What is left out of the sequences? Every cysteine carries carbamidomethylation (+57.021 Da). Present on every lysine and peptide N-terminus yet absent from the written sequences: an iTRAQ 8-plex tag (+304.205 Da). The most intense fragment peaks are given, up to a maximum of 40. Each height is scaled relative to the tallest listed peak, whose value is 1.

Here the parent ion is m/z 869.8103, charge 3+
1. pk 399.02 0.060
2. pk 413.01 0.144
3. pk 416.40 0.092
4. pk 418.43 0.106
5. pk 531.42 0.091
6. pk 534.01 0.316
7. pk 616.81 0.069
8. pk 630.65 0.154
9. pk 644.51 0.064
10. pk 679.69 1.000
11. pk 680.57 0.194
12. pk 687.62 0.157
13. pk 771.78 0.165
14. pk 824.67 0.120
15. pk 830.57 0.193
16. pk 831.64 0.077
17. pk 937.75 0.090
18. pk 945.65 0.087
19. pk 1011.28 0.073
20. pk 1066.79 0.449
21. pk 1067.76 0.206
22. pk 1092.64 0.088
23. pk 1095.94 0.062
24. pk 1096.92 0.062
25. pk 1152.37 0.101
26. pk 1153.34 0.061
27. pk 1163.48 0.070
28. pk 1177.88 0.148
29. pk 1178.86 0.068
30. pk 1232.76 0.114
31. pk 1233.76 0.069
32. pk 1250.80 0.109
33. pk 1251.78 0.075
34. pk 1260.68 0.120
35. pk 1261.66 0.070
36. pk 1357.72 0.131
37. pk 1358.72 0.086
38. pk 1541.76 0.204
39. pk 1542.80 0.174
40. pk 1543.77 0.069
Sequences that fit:
#1 ILVGHLEPSPPAFDGELDLQR | 0.90
Modifications: only the fixed ones | Chemical formula: C111[13C]7H187N30[15N]O35 | Theoretical neutral mass: 2606.4011 Da | Error: +3.1 ppm | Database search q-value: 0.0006 | Neutral mass: 2606.409 Da
Fragment annotation:
| m/z | ion |
|---|---|
| 413.01 | b5++ |
| 416.40 | y3 |
| 418.43 | b1 |
| 531.42 | y4 |
| 534.01 | b7++ |
| 630.65 | b3 |
| 644.51 | y5 |
| 679.69 | y12++ |
| 687.62 | b4 |
| 771.78 | y14++ |
| 824.67 | b5 |
| 830.57 | y7 |
| 831.64 | y7 isotope |
| 937.75 | b6 |
| 945.65 | y8 |
| 1066.79 | b7 |
| 1067.76 | b7 isotope |
| 1092.64 | y9 |
| 1095.94 | y20++ |
| 1096.92 | b18++ |
| 1232.76 | b9-H2O |
| 1233.76 | b9-H2O isotope |
| 1250.80 | b9 |
| 1251.78 | b9 isotope |
| 1260.68 | y11 |
| 1261.66 | y11 isotope |
| 1357.72 | y12 |
| 1358.72 | y12 isotope |
| 1541.76 | y14 |
| 1542.80 | y14 isotope |

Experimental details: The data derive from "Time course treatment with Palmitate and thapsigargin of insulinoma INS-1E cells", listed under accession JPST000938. This one is from Rattus rattus. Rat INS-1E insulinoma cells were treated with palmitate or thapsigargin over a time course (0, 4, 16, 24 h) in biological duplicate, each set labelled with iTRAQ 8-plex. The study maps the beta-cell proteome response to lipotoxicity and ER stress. Recorded for this sample: material: INS-1E insulinoma cells; strain: INS-1E. The digesting enzyme was trypsin. Setup: LTQ Orbitrap Velos, CID. Fragments were measured at unit resolution, so match them within 0.5 m/z.